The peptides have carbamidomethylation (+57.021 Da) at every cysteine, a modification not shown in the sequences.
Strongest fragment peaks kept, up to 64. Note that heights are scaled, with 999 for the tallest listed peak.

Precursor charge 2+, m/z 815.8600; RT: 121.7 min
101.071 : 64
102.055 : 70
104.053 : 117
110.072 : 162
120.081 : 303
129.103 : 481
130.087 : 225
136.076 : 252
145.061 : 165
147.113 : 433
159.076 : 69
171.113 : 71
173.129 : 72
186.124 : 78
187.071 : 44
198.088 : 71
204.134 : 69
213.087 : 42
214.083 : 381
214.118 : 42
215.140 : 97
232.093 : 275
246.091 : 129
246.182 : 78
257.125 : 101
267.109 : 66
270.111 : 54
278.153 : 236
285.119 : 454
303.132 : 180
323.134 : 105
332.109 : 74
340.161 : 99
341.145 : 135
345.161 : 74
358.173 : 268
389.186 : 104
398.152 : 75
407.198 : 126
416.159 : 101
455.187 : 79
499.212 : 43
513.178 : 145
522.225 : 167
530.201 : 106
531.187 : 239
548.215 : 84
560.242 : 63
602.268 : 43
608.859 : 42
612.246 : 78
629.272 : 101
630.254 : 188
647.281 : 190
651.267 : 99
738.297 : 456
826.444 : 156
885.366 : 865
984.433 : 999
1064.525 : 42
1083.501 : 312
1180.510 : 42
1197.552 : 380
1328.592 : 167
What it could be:
1. SGSAMNVVFSEDEMK	99%
Modifications: none | Molecular formula: C67H107N17O26S2 | Calculated mass: 1629.7015 Da | Mass error: +2.4 ppm | Explained intensity: 76% | Bonds covered: 13 of 14 | Protein's organism: Homo sapiens
Assigned peaks: 147.113 is y1, 278.153 is y2, 407.198 is y3, 522.225 is y4, 651.267 is y5, 738.297 is y6, 885.366 is y7, 984.433 is y8, 1083.501 is y9, 1197.552 is y10, 1328.592 is y11, 145.061 is b2, 232.093 is b3, 303.132 is b4, 548.215 is b6, 647.281 is b7, 129.103 is y1-18, 130.087 is y1-17, 389.186 is y3-18, 1180.510 is y10-17, 214.083 is b3-18, 285.119 is b4-18, 416.159 is b5-18, 530.201 is b6-18, 531.187 is b6-17, 629.272 is b7-18, 630.254 is b7-17, 159.076 is int. SA, 186.124 is int. NV-28, 214.118 is int. NV, 246.091 is int. MN, 332.109 is int. SED, 345.161 is int. MNV, 102.055 is immonium E, 104.053 is immonium M, 120.081 is immonium F

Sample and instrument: Source organism: Homo sapiens. Fragmentation was carried out by HCD.